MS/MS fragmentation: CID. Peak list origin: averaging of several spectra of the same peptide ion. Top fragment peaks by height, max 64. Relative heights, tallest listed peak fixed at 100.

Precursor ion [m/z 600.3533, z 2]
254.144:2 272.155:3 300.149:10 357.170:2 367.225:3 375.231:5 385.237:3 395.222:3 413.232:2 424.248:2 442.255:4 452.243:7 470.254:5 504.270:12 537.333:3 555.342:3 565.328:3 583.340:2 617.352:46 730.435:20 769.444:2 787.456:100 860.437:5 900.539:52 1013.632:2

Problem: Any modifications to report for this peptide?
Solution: No.

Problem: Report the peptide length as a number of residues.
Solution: Residues: 11.

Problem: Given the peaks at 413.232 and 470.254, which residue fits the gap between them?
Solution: Observed 57.022, residue mass 57.021, matched to glycine (G).

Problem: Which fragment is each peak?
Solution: 375.231 [y3 +TVR]; 504.270 [y4 +E]; 617.352 [y5 +L]; 730.435 [y6 +I]; 787.456 [y7 +G]; 900.539 [y8 +L]; 300.149 [b3 +EGI]; 413.232 [b4 +L]; 470.254 [b5 +G]; 583.340 [b6 +I]; 769.444 [y7-H2O]; 442.255 [y8-NH3^2]; 395.222 [b4-H2O]; 452.243 [b5-H2O]; 565.328 [b6-H2O]; 272.155 [a3]; 385.237 [a4]; 555.342 [a6]

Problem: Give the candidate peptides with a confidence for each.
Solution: EGILGILETVR (prob. 99%)

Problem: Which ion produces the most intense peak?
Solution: The ion y7 gives the peak at m/z 787.456; it corresponds to the last 7 residues (GILETVR), charge 1+.